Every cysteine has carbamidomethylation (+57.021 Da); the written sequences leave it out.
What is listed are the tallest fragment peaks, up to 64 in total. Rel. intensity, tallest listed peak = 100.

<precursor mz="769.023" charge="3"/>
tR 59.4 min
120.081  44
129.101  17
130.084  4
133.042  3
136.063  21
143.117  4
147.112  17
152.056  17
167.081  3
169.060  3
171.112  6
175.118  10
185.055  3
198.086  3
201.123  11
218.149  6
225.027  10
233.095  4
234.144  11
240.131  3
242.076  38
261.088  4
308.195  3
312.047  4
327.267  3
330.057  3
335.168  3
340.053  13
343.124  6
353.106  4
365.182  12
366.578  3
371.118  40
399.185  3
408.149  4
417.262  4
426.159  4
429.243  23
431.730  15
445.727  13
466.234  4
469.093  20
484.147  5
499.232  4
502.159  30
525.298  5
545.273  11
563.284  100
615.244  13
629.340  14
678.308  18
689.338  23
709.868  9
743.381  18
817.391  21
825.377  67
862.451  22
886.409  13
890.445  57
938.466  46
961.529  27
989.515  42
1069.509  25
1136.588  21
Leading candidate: IFRPDNFVFGQS(ph)GAGNNWAK
How sure: 99%
Modifications: phosphorylation on S12 | Elemental formula: C102H146N29O31P | Theoretical neutral mass: 2304.0477 Da | Matched intensity: 34% | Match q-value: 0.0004 | Observed mass: 2304.047 Da | Peptide ends: one end was not made by the enzyme | Order not shown by the fragments: I1-R3, P4-D5, G10-S12, G13-A14, G15-W18
Assigned peaks: 120.081 Imm-F; 129.101 y_1-18; 147.112 y_1; 201.123 y_2-17; 218.149 y_2; 417.262 b_3; 445.727 b_7^2; 629.340 b_5; 689.338 y_6; 743.381 b_6; 817.391 y_8; 862.451 a_7; 886.409 y_9-98; 890.445 b_7; 989.515 b_8; 1136.588 b_9

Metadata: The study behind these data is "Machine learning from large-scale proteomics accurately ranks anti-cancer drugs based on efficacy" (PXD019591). Sampled organism(s): Homo sapiens. Recorded for this sample: material: cancer cell line. The proteins had been digested by trypsin. The measurements were made on Q Exactive Plus.